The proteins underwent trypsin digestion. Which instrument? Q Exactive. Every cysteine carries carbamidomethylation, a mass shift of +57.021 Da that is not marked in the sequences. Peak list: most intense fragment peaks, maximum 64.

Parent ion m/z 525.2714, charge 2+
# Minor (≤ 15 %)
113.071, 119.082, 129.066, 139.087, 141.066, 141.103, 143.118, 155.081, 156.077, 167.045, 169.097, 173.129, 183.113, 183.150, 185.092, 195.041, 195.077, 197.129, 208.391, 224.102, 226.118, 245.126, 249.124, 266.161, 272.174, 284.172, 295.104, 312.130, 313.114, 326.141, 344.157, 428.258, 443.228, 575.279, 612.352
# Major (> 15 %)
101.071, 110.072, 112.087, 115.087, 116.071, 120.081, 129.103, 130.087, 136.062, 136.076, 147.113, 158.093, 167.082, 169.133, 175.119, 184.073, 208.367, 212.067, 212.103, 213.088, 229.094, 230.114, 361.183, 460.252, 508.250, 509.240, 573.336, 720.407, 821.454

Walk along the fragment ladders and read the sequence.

Since the precursor at m/z 525.2714 has charge 2+, its neutral mass is 1048.528 Da.

y series, read from the C-terminus, beginning at water plus a proton (19.018):
y1 175.119: +156.101 = R
y? 361.183: +186.064 = a gap that fits W, or A + D, or E + G (order open)
y? 460.252: +99.069 = V
y? 573.336: +113.084 = L/I
y? 720.407: +147.071 = F
y? 821.454: +101.047 = T
MH+ exceeds the last y ion by 228.08, corresponding to a gap that fits M + P, or N + N (order open)

Together the steps give [228.08 Da]TFLV[186.064 Da]R, with each open stretch written as its mass. L stands for leucine or isoleucine, which have the same mass.

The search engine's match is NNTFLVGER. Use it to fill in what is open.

228.08 = NN (calculated 228.086)
186.064 = GE (calculated 186.064)
The whole peptide comes to 1048.530 Da, against 1048.528 measured.

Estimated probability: 99%
Fragment annotation:
y(1) 175.119
Imm-F 120.081
y(5) 573.336
y(4) 460.252
y(6) 720.407
y(3) 361.183
b(2) 229.094
y(7) 821.454
y(1)-NH3 158.093
Imm-R-NH3 112.087
b(2)-NH3 212.067
y(3)-NH3 344.157
b(3)-H2O 312.130
y(4)-NH3 443.228
b(3)-NH3 313.114